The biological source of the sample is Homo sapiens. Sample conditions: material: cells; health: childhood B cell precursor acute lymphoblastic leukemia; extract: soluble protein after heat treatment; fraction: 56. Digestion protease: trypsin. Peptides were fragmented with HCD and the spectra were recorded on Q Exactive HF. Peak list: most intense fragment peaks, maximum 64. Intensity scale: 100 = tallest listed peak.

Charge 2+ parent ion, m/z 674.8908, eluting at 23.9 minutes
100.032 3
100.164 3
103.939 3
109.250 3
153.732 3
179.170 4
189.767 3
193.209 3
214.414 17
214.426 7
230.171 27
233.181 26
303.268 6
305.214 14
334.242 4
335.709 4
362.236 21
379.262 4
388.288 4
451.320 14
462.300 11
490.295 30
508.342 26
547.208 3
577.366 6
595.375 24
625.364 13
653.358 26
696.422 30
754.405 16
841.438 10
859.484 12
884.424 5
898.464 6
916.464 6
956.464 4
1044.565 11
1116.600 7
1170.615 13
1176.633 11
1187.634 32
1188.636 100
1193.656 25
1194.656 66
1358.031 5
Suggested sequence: [+304.2071]-GQYTSGK[+304.2071]
Confidence: 99%
Competing matches: nothing close
Chemical formula: C47[13C]14H99N11[15N]4O18 | Calculated mass: 1347.7644 Da | Precursor error: +2.0 ppm | Intensity explained: 39% | Bond coverage: 6 of 6 | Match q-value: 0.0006 | Protein: DNA replication licensing factor MCM4 (MCM4, P33991)
Assignments: 451.320 y1; 508.342 y2; 595.375 y3; 696.422 y4; 859.484 y5; 362.236 b1; 490.295 b2; 653.358 b3; 754.405 b4; 841.438 b5; 898.464 b6; 577.366 y3-H2O; 334.242 a1; 462.300 a2; 625.364 a3; 305.214 cleaved tag